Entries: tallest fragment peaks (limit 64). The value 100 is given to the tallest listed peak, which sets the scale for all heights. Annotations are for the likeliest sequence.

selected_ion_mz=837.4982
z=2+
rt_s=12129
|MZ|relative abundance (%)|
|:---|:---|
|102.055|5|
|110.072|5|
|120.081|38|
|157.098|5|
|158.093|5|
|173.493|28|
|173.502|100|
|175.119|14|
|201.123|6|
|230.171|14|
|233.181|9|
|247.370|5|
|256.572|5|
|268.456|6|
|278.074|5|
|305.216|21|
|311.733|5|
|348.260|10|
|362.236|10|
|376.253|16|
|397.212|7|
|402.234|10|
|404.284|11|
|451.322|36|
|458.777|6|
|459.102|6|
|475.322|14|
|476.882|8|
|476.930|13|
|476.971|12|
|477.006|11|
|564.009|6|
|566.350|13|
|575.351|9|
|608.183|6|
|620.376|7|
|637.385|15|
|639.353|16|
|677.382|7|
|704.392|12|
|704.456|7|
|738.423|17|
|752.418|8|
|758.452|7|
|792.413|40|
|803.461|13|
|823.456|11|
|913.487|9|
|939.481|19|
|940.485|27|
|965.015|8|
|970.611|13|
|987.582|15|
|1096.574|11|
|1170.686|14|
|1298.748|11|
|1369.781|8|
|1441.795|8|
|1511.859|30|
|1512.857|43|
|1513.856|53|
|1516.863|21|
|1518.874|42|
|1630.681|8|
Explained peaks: 175.119: y1; 758.452: y7; 970.611: y9; 1170.686: y11; 1298.748: y12; 376.253: b1; 575.351: b3; 704.392: b4; 803.461: b5; 987.582: b7; 158.093: y1-NH3; 1369.781: b11-NH3; 348.260: a1; 102.055: imm. E; 305.216: intact tag
First choice: [TMTpro]-AQAEVLALQASLR
Reliability: good
Monoisotopic mass: 1672.9797 Da
Cleavages seen: 8 of 12
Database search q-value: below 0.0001
From protein: Transforming acidic coiled-coil-containing protein 3 (Tacc3, Q9JJ11)
Residues: 582-594
Precursor neutral mass: 1672.982 Da
Residues the ladder does not order: L8-L12

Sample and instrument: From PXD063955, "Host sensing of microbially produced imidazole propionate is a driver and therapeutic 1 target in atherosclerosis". Species sampled: Mus musculus. The protein sample was treated with trypsin for digestion. The instrument in this experiment was Orbitrap Fusion; ions were fragmented by HCD.